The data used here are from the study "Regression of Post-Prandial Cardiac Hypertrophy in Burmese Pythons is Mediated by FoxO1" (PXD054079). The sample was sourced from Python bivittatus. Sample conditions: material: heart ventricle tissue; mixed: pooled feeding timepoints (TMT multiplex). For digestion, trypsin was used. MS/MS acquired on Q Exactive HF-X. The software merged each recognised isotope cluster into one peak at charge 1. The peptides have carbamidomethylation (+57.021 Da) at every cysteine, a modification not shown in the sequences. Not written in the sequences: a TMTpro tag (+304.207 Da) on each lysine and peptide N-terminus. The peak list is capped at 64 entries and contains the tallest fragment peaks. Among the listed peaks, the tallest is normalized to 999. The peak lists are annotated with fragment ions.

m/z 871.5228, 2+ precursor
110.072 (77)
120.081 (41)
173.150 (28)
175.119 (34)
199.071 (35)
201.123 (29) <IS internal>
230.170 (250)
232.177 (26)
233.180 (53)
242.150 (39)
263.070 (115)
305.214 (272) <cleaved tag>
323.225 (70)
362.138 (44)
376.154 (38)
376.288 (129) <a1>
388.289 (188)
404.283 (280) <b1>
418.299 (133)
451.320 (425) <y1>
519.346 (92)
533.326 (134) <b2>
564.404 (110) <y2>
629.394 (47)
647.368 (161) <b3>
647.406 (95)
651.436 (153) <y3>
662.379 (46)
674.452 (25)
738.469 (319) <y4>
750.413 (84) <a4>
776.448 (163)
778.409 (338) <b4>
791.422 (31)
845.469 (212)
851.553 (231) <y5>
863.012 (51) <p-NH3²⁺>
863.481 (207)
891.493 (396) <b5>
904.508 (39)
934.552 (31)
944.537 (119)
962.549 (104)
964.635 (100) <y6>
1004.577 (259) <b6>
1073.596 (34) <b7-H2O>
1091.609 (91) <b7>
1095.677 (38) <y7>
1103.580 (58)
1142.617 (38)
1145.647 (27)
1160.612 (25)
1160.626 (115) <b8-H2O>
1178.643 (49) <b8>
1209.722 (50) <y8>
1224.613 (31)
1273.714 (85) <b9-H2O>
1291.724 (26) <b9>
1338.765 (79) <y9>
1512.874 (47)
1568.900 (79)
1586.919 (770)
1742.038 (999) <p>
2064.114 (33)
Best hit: VENMIISSIK, high
Modified residues: only the fixed ones | Chemical formula: C65[13C]14H138N14[15N]4O22S | Calculated monoisotopic mass: 1741.0305 Da | Share of listed intensity explained: 59% | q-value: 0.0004 | Protein: Inositol-1-monophosphatase (IMPA1, A0A9F3VZI4) | Location: 50-59